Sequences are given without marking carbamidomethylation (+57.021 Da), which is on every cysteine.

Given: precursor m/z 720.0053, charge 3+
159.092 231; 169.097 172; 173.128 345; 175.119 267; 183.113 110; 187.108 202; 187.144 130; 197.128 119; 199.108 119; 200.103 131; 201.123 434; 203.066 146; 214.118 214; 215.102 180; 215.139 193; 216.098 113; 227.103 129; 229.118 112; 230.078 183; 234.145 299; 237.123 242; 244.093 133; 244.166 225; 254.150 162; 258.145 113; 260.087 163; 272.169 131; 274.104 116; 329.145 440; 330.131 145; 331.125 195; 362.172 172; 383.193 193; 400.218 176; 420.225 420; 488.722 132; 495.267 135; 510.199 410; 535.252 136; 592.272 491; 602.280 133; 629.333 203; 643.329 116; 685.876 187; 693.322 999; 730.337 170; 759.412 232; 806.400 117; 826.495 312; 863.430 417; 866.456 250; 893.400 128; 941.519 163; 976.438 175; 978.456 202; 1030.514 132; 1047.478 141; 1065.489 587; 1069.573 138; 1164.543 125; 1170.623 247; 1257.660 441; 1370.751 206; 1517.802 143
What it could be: {"LSAQSDQYTVSDGITGDWSK": "99%"}
Molecular formula: C92H140N24O36
Intensity explained: 58%
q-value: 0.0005
Protein: Secreted protein (CELE_T27E7.1, O45855)
Residues: 113-132
Residues whose order the peaks leave open: L1-S2, A3-Q4, S5-D6, S19-K20
Marked peaks: y6 at 693.322; y10 at 1065.489; y5 at 592.272; b2 at 201.123; y3 at 420.225; y8 at 863.430; a2 at 173.128; y2 at 234.145; imm. W at 159.092; a3 at 244.166; VS internal at 187.108; y9 at 978.456; QSD internal at 331.125; IT internal at 215.139; b4-NH3 at 383.193; b4 at 400.218; b9-H2O at 976.438; VS-H2O internal at 169.097; b7 at 730.337; SDG internal at 260.087; b3-H2O at 254.150; SD internal at 203.066; y10-H2O at 1047.478; y4 at 535.252; b6 at 602.280; DQ internal at 244.093; AQ internal at 200.103; IT-CO internal at 187.144; b8 at 893.400; y11 at 1164.543; IT-H2O internal at 197.128; y7 at 806.400; TGD internal at 274.104; QS internal at 216.098; b2-H2O at 183.113
Another precursor seems to contribute: VNDVDVFLSTQDGQIQRPK/3 at m/z 720.38, with b2 at 214.118; b3 at 329.145; y7 at 826.495; y8 at 941.519; y9 at 1069.573; y10 at 1170.623; y11 at 1257.660; y13 at 1517.802

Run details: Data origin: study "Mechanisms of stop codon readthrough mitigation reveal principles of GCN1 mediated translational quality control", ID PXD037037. Species listed for the study: Caenorhabditis elegans and Homo sapiens. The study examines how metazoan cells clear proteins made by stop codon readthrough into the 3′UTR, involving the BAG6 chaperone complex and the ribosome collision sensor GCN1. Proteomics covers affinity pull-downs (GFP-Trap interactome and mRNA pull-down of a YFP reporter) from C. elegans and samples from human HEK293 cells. Digestion of the proteins employed trypsin. Precursors were fragmented using HCD; instrument: Q Exactive HF.